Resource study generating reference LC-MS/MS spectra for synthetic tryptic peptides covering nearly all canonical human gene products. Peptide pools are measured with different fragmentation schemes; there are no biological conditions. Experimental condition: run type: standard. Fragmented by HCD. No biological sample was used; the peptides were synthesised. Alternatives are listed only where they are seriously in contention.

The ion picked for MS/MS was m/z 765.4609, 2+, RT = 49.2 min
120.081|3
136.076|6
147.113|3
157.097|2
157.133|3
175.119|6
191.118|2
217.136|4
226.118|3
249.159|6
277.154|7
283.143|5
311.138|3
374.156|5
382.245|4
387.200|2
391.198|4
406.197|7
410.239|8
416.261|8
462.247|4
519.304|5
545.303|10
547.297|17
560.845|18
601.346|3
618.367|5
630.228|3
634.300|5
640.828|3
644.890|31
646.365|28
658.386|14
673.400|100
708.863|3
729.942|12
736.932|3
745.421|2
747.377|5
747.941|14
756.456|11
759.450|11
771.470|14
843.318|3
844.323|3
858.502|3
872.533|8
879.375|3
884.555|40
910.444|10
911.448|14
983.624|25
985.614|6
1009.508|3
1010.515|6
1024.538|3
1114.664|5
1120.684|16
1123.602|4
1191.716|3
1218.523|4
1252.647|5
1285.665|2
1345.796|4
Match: ALGPAHVLLLEQLR
Confidence in the match: 0.99
Next best: -
Molecular formula: C70H120N20O18; Precursor mass error: -1.1 ppm; Observed mass: 1528.907 Da
Assignments: 673.400 -> y12(2+), 884.555 -> y7, 644.890 -> y11(2+), 646.365 -> b7, 983.624 -> y8, 560.845 -> y9(2+), 547.297 -> b6, 1120.684 -> y9, 658.386 -> y5, 771.470 -> y6, 729.942 -> y13(2+), 759.450 -> b8, 756.456 -> prec-H2O(2+), 545.303 -> y4, 416.261 -> y3, 410.239 -> b5, 872.533 -> b9, 985.614 -> b10, 175.119 -> y1, 618.367 -> a7, 1114.664 -> b11, 519.304 -> a6, 1345.796 -> y12, 382.245 -> a5, 157.133 -> a2, 1191.716 -> y10, 226.118 -> internal GPA